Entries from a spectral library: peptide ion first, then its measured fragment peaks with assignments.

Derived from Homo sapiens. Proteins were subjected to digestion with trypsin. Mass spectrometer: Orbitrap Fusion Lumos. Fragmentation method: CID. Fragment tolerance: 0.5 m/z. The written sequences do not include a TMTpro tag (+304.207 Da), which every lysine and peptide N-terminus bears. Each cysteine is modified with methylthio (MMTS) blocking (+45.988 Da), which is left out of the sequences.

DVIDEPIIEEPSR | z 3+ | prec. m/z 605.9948
183.1	2	?
211.2	2	?
243.1	2	?
245.1	6	?
316.8	2	?
324.2	7	?
333.3	2	?
342.1	2	y(3)-NH3
344.1	6	?
359.2	30	y(3)
360.3	5	y(3) 13C
365.8	8	?
372.2	3	?
420.3	2	b(1)
438.7	8	?
439.3	8	?
451.4	6	?
452.3	4	?
453.3	6	?
454.3	2	?
461.4	4	?
462.2	3	?
464.4	3	?
470.8	72	y(8)++
471.4	66	?
478.3	5	?
479.1	6	?
485.5	2	?
487.5	47	b(6)++
488.2	44	y(4)
489.2	17	y(4) 13C
490.2	4	?
491.1	3	?
499.6	3	?
505.6	3	?
506.4	2	?
507.2	84	?
508.2	2	?
513.3	15	?
514.3	2	?
516.3	6	?
519.3	10	b(2)
520.3	4	b(2) 13C
524.1	2	?
530.0	16	?
530.9	2	?
535.1	10	y(9)++ or b(7)-H2O++
535.8	5	?
544.1	100	b(7)++
550.0	3	?
560.2	3	?
562.4	4	?
563.3	3	?
567.3	2	?
570.3	3	?
571.3	3	?
573.4	2	?
574.3	3	?
578.3	6	?
582.3	5	?
583.5	5	?
584.4	4	?
585.6	3	?
586.6	6	?
588.2	25	?
589.3	8	?
591.7	7	?
592.7	6	?
593.5	6	?
594.5	4	?
597.4	12	?
599.5	2	?
617.3	55	y(5)
618.3	25	y(5) 13C
619.3	4	?
632.4	25	b(3)
633.4	10	b(3) 13C
665.2	36	b(9)++
665.9	8	?
729.7	15	b(10)++
730.4	42	y(6)
731.3	23	y(6) 13C
732.4	4	?
747.4	17	b(4)
748.3	7	b(4) 13C
773.1	3	?
843.4	8	y(7)
844.4	5	y(7) 13C
858.3	2	?
876.4	70	b(5)
877.4	38	b(5) 13C
878.4	7	?
940.4	18	y(8)
941.5	16	?
942.5	3	?
1068.5	2	?
1069.6	2	y(9)
1086.5	20	b(7)
1087.5	15	b(7) 13C
1088.5	3	?
Estimated confidence: 99%

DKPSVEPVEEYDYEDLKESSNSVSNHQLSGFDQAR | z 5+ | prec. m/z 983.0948
374.2	20	y(3)
420.3	19	b(1)
427.1	18	?
568.7	20	b(5)++
580.1	12	?
620.0	14	?
633.0	79	b(6)++
633.9	12	?
693.4	16	y(6)
731.1	18	b(8)++
775.2	13	?
780.4	45	y(7)
781.3	29	?
795.8	18	?
831.4	12	?
832.3	10	?
836.9	45	y(20)+++
837.9	14	?
859.9	15	?
860.6	22	?
876.4	11	?
888.5	10	?
890.8	13	?
891.8	10	?
893.5	51	y(8)
894.4	36	y(8) 13C
895.4	11	?
918.0	15	?
941.6	10	b(11)++
946.1	18	?
951.8	14	?
962.7	14	?
965.5	26	?
967.2	18	?
968.9	16	?
972.8	31	y(23)+++
973.6	16	?
974.6	25	?
999.3	65	b(12)++
1000.1	18	?
1001.4	11	?
1004.5	12	y(9)-NH3
1006.0	55	?
1021.5	36	y(9)
1022.5	24	y(9) 13C
1023.6	11	?
1027.2	27	?
1034.0	33	?
1034.7	27	?
1051.7	14	?
1056.6	10	?
1066.3	15	?
1080.7	10	b(13)++
1081.7	11	?
1108.8	12	?
1123.9	37	?
1124.6	19	?
1126.7	11	?
1131.7	12	?
1135.9	48	b(5)
1145.2	17	b(14)++
1146.3	33	?
1152.5	20	?
1167.9	11	?
1171.3	16	?
1172.2	12	?
1176.7	15	?
1180.1	12	?
1184.8	37	?
1185.8	53	?
1186.7	13	?
1189.1	78	?
1189.8	14	?
1190.4	100	?
1191.4	30	?
1197.7	13	?
1198.5	13	?
1203.4	48	?
1211.5	19	?
1216.7	15	?
1217.4	67	?
1246.5	13	?
1248.8	10	?
1252.1	11	?
1252.7	15	?
1253.9	14	?
1259.7	12	?
1260.7	10	?
1264.7	13	b(6)
1265.7	11	b(6) 13C
1282.9	14	?
1287.6	10	?
1312.8	11	?
1354.7	33	?
1359.6	13	y(12)
1360.6	15	?
1458.9	14	?
1462.9	10	?
1516.3	10	?
1643.8	10	?
Estimated confidence: 99%

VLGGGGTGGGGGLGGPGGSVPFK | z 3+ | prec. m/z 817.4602
348.3	7	?
380.2	2	?
397.9	3	?
404.2	7	b(1)
406.4	4	?
418.3	3	?
451.3	8	y(1)
494.3	3	?
517.4	4	b(2)
537.9	5	?
546.9	8	?
575.5	5	?
598.3	3	y(2)
603.9	8	?
608.9	3	?
622.9	6	?
632.4	3	?
636.6	3	?
649.4	2	?
651.5	5	?
671.0	3	?
678.4	3	y(3)-NH3
679.8	5	?
688.5	4	b(5)
694.4	7	?
695.4	100	y(3)
696.4	21	y(3) 13C
704.4	5	?
716.6	3	?
717.7	3	?
718.5	3	?
723.2	3	?
726.8	3	?
728.3	3	?
735.8	2	?
736.7	2	?
746.3	4	?
747.8	3	?
748.4	4	?
750.7	2	?
753.5	2	?
756.1	3	?
757.0	6	?
759.6	2	?
760.5	4	?
764.6	2	?
767.5	3	?
773.4	3	?
776.4	4	?
778.5	3	?
781.4	3	?
785.6	27	b(18)++
787.4	2	?
788.5	4	?
789.4	4	?
794.5	7	y(4)
795.6	13	?
796.6	6	?
797.7	2	?
799.4	12	?
800.3	4	?
801.4	3	?
803.0	3	y(16)++
805.6	10	?
808.6	11	?
811.4	4	?
820.2	4	?
846.4	3	b(7)
855.7	4	?
860.4	10	?
861.0	9	?
868.7	3	?
869.6	90	b(20)-H2O++
877.6	3	?
878.6	16	b(20)++
881.5	2	y(5)
938.6	4	y(6)
977.7	3	?
1000.7	3	?
1023.8	3	?
1074.6	4	?
1092.6	4	y(8)
1131.5	2	b(12)
1138.8	2	?
1144.8	3	?
1145.8	7	?
1146.9	3	?
1147.9	8	?
1148.7	6	?
1206.7	3	y(10)
1216.6	3	?
1244.7	10	b(13)
1245.6	4	b(13) 13C
1301.6	9	b(14)
1302.6	3	b(14) 13C
1358.7	11	b(15)
1359.7	5	?
1473.7	3	?
1478.8	3	?
1755.8	4	b(20)
Estimated confidence: 99%

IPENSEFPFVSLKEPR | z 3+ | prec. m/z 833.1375
272.2	6	y(2)
305.3	3	?
341.2	2	?
390.3	10	a(1)
391.3	2	?
418.3	37	b(1)
419.3	5	b(1) 13C
479.3	2	?
539.3	1	?
557.3	2	?
644.4	3	b(3)
689.0	11	y(9)++
689.9	1	?
704.2	1	?
720.6	1	?
732.2	1	?
758.4	2	b(4)
762.7	18	y(10)++
763.6	4	?
815.4	5	y(4)-H2O
816.2	1	?
824.9	2	?
827.2	1	?
845.5	1	b(5)
861.6	1	?
871.0	1	?
927.9	6	y(13)++
946.6	2	?
947.6	2	?
956.5	1	?
957.5	1	?
960.7	1	?
974.4	8	b(6)
975.5	5	b(6) 13C
976.5	2	?
1031.5	2	?
1032.5	2	?
1033.6	8	y(6)
1034.5	3	y(6) 13C
1040.9	100	y(15)++
1041.7	21	?
1042.6	1	?
1049.5	2	?
1079.8	3	?
1097.6	2	?
1099.8	1	?
1105.6	3	?
1113.9	21	b(14)++
1114.6	5	y(7)-H2O
1121.6	7	b(7)
1122.5	5	b(7) 13C
1132.6	1	?
1133.7	5	?
1134.7	4	?
1135.5	2	?
1160.4	2	?
1162.0	1	?
1162.8	2	?
1163.5	2	?
1169.3	29	?
1170.3	20	?
1171.5	19	?
1172.4	45	?
1173.2	8	?
1184.3	2	?
1376.8	8	y(9)
1377.8	8	y(9) 13C
1378.8	2	?
1524.7	1	?
1809.0	3	?
1810.0	2	?
1811.0	1	?
1923.8	1	?
1924.8	1	?
1926.0	2	?
1926.9	2	?
Estimated confidence: 99%